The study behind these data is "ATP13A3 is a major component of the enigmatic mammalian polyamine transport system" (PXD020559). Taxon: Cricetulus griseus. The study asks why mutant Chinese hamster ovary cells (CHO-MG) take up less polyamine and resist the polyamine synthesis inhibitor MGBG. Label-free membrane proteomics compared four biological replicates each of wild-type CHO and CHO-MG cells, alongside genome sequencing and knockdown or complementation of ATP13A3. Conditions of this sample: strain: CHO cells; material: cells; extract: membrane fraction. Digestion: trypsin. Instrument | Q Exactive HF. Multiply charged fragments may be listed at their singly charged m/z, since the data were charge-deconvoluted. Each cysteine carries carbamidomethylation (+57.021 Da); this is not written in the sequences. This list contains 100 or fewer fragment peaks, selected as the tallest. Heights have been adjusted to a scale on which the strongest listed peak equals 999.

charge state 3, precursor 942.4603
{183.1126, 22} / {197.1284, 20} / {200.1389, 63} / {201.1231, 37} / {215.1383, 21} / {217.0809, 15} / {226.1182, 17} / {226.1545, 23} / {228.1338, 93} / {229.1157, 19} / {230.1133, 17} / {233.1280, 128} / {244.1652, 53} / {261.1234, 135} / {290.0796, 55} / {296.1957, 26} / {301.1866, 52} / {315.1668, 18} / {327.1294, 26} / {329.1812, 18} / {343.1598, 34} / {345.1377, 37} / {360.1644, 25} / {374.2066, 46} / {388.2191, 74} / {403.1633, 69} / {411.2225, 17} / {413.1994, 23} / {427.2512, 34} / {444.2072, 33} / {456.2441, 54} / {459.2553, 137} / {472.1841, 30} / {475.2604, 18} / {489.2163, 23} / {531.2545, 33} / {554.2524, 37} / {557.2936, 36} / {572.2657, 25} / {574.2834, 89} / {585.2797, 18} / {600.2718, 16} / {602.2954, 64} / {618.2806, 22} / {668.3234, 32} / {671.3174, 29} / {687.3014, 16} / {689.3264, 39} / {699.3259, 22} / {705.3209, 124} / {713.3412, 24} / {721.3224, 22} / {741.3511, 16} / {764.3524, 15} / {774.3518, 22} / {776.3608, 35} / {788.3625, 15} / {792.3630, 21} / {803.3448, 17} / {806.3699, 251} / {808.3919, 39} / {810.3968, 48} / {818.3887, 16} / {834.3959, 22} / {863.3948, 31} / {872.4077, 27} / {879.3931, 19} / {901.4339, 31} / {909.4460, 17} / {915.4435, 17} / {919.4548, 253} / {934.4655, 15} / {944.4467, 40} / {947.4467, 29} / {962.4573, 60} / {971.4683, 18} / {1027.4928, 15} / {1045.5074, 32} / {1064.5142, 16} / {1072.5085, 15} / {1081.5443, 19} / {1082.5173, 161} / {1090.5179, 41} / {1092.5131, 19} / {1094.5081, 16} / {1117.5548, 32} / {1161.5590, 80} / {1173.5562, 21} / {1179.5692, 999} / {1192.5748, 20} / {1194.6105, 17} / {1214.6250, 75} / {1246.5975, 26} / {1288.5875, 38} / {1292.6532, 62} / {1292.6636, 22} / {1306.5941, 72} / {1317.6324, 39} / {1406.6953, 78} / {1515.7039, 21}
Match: AKCELSSSVQTDINLPYLTMDASGPK, almost certain
Molecular formula: C120H197N31O43S2
Theoretical neutral mass: 2824.3623 Da
Precursor mass error: -1.1 ppm
Backbone bonds with an ion: 21 of 25
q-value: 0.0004
Observed mass: 2824.359 Da
Residues whose order the peaks leave open: A1-K2, C3-E4, T11-D12, P25-K26
Peak identities: 183.1126 = b2-NH3 | 197.1284 = internal LT-H2O | 200.1389 = b2 | 201.1231 = internal LS | 215.1383 = internal LT | 217.0809 = internal TD | 226.1545 = y2-H2O | 228.1338 = internal VQ | 229.1157 = internal DI | 230.1133 = internal QT | 233.1280 = internal PY-CO | 244.1652 = y2 | 261.1234 = internal PY | 290.0796 = internal CE | 301.1866 = y3 | 315.1668 = internal SVQ | 327.1294 = internal QTD-H2O | 329.1812 = internal VQT | 343.1598 = internal DIN | 345.1377 = internal QTD | 374.2066 = internal LPY | 388.2191 = y4 | 403.1633 = internal CEL | 444.2072 = internal VQTD | 456.2441 = internal DINL | 459.2553 = y5 | 472.1841 = b4-NH3 | 489.2163 = b4 | 574.2834 = y6 | 602.2954 = b5 | 671.3174 = b6-H2O | 689.3264 = b6 | 705.3209 = y7 | 721.3224 = internal PYLTMD | 776.3608 = b7 | 788.3625 = y8-H2O | 806.3699 = y8 | 863.3948 = b8 | 919.4548 = y9 | 934.4655 = a9 | 944.4467 = b9-H2O | 962.4573 = b9 | 1064.5142 = y10-H2O | 1072.5085 = b10-H2O | 1082.5173 = y10 | 1090.5179 = b10 | 1161.5590 = y11-H2O | 1173.5562 = b11-H2O | 1179.5692 = y11 | 1288.5875 = b12-H2O | 1292.6532 = y12 | 1306.5941 = b12 | 1406.6953 = y13 | 1515.7039 = b14-H2O